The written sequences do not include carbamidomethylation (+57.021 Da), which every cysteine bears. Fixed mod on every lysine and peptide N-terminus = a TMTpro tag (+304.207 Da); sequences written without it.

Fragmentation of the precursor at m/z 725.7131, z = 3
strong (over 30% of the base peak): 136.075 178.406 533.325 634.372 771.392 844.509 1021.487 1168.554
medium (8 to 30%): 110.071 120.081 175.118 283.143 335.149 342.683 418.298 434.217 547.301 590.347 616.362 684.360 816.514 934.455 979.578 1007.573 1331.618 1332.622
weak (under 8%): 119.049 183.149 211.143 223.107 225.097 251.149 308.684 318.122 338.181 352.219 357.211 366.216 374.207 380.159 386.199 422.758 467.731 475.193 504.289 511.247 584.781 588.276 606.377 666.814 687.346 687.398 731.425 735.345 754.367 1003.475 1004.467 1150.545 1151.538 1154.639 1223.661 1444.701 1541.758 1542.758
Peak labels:
175.118,y_1
335.149,y_2
434.217,y_3
547.301,y_4
684.360,y_5
342.683,y_5++
771.392,y_6
386.199,y_6++
934.455,y_7
467.731,y_7++
1021.487,y_8
511.247,y_8++
1168.554,y_9
584.781,y_9++
1331.618,y_10
1444.701,y_11
1541.758,y_12
418.298,b_1
533.325,b_2
634.372,b_3
731.425,b_4
844.509,b_5
1007.573,b_6
1154.639,b_7
318.122,y_2-NH3
754.367,y_6-NH3
1003.475,y_8-H2O
1004.467,y_8-NH3
1150.545,y_9-H2O
1151.538,y_9-NH3
616.362,b_3-H2O
1223.661,b_8-H2O
606.377,a_3
816.514,a_5
979.578,a_6
183.149,internal PL-CO
211.143,internal PL
225.097,internal SH
251.149,internal HL
338.181,internal SHL
374.207,internal PLY
475.193,internal SYSH
110.071,immonium H
120.081,immonium F
136.075,immonium Y
1332.622,y_10 isotope
1542.758,y_12 isotope
Peptide: LDTPLYFSYSHLVCR
How sure: confident, 99%
Formula: C94[13C]7H152N22[15N]2O27S; Theoretical neutral mass: 2174.1155 Da; Error: +0.9 ppm; Matched intensity: 88%; Bond coverage: 14 of 14; Source protein: Prolyl 3-hydroxylase 1 (P3H1, Q32P28); Residues the ladder does not order: none

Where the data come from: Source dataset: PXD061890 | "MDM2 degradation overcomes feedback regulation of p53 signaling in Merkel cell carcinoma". In terms of species, the sample is from Homo sapiens. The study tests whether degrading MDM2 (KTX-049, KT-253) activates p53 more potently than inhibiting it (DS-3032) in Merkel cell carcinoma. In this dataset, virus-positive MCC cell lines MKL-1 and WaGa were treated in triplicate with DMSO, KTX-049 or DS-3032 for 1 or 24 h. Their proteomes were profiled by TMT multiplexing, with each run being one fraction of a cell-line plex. Protease used: trypsin. Which instrument and fragmentation? Orbitrap Fusion Lumos and HCD.